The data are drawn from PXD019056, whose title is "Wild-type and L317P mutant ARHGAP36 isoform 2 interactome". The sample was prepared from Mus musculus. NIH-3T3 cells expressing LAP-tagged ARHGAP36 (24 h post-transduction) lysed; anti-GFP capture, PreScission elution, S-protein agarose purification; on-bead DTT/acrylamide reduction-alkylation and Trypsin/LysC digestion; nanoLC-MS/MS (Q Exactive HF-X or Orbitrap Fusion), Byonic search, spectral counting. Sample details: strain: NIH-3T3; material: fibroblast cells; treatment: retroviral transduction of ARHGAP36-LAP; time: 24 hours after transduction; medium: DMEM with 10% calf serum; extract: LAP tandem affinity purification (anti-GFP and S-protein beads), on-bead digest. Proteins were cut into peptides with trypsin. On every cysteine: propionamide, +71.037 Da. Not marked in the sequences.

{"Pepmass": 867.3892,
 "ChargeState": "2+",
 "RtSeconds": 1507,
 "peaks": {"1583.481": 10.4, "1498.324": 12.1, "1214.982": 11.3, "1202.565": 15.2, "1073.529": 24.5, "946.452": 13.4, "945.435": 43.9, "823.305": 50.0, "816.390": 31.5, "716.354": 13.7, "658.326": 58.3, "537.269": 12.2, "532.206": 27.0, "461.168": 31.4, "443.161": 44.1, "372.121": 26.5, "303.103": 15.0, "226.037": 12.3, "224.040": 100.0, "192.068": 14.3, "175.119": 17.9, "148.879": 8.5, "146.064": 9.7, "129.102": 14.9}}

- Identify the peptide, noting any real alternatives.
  {"(+42.01)-MESAAEKEGTPGGGSQR": 0.99}

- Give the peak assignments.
  175.119 (y1) | 658.326 (y7) | 816.390 (y9) | 945.435 (y10) | 1073.529 (y11) | 537.269 (y11++) | 1202.565 (y12) | 303.103 (b2) | 461.168 (b4) | 532.206 (b5) | 372.121 (b3-H2O) | 443.161 (b4-H2O) | 146.064 (a1)